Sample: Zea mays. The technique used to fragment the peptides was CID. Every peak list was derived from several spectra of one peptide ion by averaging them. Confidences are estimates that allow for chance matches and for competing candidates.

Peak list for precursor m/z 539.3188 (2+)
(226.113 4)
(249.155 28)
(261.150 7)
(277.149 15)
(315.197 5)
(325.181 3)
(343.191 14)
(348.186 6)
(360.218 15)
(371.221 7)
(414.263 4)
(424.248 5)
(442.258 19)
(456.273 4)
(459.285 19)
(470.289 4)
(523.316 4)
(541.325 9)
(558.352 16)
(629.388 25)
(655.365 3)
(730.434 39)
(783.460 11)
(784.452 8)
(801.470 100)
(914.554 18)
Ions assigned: 261.150: y2; 360.218: y3; 459.285: y4; 558.352: y5; 629.388: y6; 315.197: y6²⁺; 730.434: y7; 801.470: y8; 914.554: y9; 277.149: b2; 348.186: b3; 343.191: y3-NH3; 442.258: y4-NH3; 541.325: y5-NH3; 783.460: y8-H2O; 249.155: a2; 371.221: int TAVV; 784.452: y8-H2O+i
Call: YLATAVVVNK
Confidence: 99%
Also possible: none
Chemical formula: C50H84N12O14
Order not shown by the fragments: N9-K10